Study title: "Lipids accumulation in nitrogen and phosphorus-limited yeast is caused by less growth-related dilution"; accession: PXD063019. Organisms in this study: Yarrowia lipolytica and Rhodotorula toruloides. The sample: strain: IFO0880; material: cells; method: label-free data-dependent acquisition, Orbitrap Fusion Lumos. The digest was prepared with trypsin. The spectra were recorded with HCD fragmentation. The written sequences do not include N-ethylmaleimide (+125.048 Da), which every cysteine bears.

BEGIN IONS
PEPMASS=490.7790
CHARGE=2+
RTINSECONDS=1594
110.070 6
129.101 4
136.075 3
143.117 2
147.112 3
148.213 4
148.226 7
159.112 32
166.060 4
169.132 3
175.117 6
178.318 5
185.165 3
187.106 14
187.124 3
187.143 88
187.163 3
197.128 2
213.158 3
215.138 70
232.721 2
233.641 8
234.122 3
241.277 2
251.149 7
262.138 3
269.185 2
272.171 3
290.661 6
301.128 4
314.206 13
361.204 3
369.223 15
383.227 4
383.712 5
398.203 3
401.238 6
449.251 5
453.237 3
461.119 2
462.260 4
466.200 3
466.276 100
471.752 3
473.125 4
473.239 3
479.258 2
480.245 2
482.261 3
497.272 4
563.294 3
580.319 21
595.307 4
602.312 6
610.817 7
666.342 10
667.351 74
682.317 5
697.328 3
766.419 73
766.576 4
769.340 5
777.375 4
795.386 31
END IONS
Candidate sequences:
#1 TLVSNPPPR (prob. 0.99)
PTMs: none
Precursor error: -1.7 ppm
Cleavages seen: 7 of 8
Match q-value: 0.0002
Observed mass: 979.543 Da
Order not fixed by the main ion series: T1-L2
Labelled peaks: 159.112 -> internal VS-CO | 175.117 -> y1 | 185.165 -> internal LV-CO | 187.106 -> internal VS | 187.143 -> a2 | 197.128 -> b2-H2O | 213.158 -> internal LV | 215.138 -> b2 | 233.641 -> y4 2+ | 272.171 -> y2 | 290.661 -> y5 2+ | 314.206 -> b3 | 369.223 -> y3 | 383.227 -> b4-H2O | 383.712 -> y7 2+ | 398.203 -> internal VSNP | 401.238 -> b4 | 449.251 -> y4-NH3 | 466.276 -> y4 | 482.261 -> p-NH3 2+ | 497.272 -> b5-H2O | 563.294 -> y5-NH3 | 580.319 -> y5 | 595.307 -> b6-NH3 | 667.351 -> y6 | 766.419 -> y7